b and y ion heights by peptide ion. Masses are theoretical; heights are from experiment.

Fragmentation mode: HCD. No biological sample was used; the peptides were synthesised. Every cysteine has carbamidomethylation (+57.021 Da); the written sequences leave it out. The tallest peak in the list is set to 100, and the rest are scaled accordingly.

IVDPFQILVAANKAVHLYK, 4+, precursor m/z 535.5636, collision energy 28
147.11 [11] = y1
213.16 [41] = b2
310.18 [13] = y2
328.19 [12] = b3
405.24 [3] = y11³⁺
423.26 [4] = y3
425.24 [11] = b4
486.78 [4] = y8²⁺
522.30 [15] = y9²⁺
523.32 [4] = y14³⁺
557.82 [64] = y10²⁺
560.32 [11] = y4
572.31 [15] = b5
604.69 [78] = y16³⁺
607.36 [100] = y11²⁺
643.03 [61] = y17³⁺
663.90 [91] = y12²⁺
700.37 [43] = b6
720.44 [79] = y13²⁺
730.42 [12] = y6
784.47 [38] = y14²⁺
813.45 [37] = b7
858.00 [30] = y15²⁺
858.52 [43] = y7
858.99 [14] = b16²⁺
906.53 [13] = y16²⁺
926.53 [3] = b8
964.04 [5] = y17²⁺
972.56 [3] = y8
1043.60 [3] = y9
1114.64 [7] = y10

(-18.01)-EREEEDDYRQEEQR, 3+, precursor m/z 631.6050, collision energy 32
175.12 [6] = y1
268.14 [3] = b2
303.18 [15] = y2
397.18 [2] = b3
423.21 [2] = y6²⁺
432.22 [3] = y3
504.75 [100] = y7²⁺
526.23 [2] = b4
561.26 [2] = y4
562.26 [13] = y8²⁺
619.77 [3] = y9²⁺
655.27 [2] = b5
684.29 [3] = y10²⁺
689.32 [5] = y5
731.30 [4] = b11²⁺
748.82 [2] = y11²⁺
770.30 [9] = b6
795.82 [14] = b12²⁺
813.34 [8] = y12²⁺
859.85 [2] = b13²⁺
885.32 [48] = b7

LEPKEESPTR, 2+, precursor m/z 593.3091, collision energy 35
175.12 [2] = y1
243.13 [9] = b2
373.22 [3] = y3
423.72 [17] = y7²⁺
460.25 [10] = y4
472.25 [100] = y8²⁺
589.29 [13] = y5
718.34 [40] = y6
846.43 [11] = y7
943.48 [34] = y8

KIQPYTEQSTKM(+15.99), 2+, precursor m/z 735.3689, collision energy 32
166.05 [15] = y1
242.19 [11] = b2
294.15 [27] = y2
370.24 [55] = b3
395.20 [9] = y3
482.23 [16] = y4
538.27 [2] = b9²⁺
550.75 [4] = y9²⁺
610.29 [8] = y5
614.78 [2] = y10²⁺
630.36 [6] = b5
731.41 [5] = b6
739.33 [8] = y6
840.38 [14] = y7
860.45 [11] = b7
988.51 [11] = b8
1003.44 [7] = y8
1075.54 [11] = b9
1100.49 [100] = y9
1176.59 [19] = b10
1228.55 [11] = y10
1304.68 [6] = b11
1341.64 [7] = y11

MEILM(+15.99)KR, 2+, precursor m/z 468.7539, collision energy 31
175.12 [45] = y1
261.09 [100] = b2
282.17 [7] = y4²⁺
303.21 [9] = y2
338.71 [35] = y5²⁺
374.17 [17] = b3
403.23 [15] = y6²⁺
450.25 [26] = y3
487.26 [3] = b4
563.33 [58] = y4
676.42 [70] = y5
805.46 [35] = y6